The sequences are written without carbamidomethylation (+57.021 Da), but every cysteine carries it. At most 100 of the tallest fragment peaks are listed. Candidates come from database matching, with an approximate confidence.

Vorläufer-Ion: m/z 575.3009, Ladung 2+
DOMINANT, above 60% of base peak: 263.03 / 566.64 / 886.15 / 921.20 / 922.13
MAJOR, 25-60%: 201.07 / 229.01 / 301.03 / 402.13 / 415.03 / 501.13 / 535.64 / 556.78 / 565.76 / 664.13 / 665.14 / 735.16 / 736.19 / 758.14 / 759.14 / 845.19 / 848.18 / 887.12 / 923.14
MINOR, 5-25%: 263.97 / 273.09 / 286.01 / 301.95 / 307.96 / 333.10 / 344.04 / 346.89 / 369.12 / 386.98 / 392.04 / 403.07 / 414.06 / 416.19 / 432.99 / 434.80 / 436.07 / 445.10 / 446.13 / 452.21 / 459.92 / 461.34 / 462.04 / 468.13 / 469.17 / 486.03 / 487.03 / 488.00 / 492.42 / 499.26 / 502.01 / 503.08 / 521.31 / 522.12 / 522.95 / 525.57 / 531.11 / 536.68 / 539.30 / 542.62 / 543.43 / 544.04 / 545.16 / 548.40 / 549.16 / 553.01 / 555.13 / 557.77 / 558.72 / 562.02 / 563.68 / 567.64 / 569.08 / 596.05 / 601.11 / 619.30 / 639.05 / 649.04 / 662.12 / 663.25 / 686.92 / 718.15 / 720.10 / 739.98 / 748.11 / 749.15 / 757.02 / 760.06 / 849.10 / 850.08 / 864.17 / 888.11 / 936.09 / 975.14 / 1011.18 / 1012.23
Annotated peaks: [(402.13, "y3 +NIR"), (501.13, "y4 +V"), (664.13, "y5 +Y"), (735.16, "y6 +A"), (864.17, "y7 +E"), (921.20, "y8 +G"), (229.01, "b2 +LD"), (286.01, "b3 +G"), (415.03, "b4 +E"), (486.03, "b5 +A"), (649.04, "b6 +Y"), (748.11, "b7 +V"), (975.14, "b9 +NI"), (452.21, "y8-H2O++"), (468.13, "b5-H2O"), (201.07, "a2"), (386.98, "a4"), (403.07, "y3 isotope"), (416.19, "b4 isotope"), (502.01, "y4 isotope"), (736.19, "y6 isotope")]
Leading candidate: LDGEAYVNIR
Est. probability: 0.99
Modified residues: none; Elemental formula: C50H80N14O17; Calculated monoisotopic mass: 1148.5826 Da; Mass error: +4.0 ppm; Bonds covered: 7 of 9; Observed mass: 1148.587 Da; Stretches of unproven order: L1-D2, N8-I9

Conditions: Digestion was done with trypsin. Fragmentation technique: CID. The fragment scans are low resolution (about ±0.5 m/z).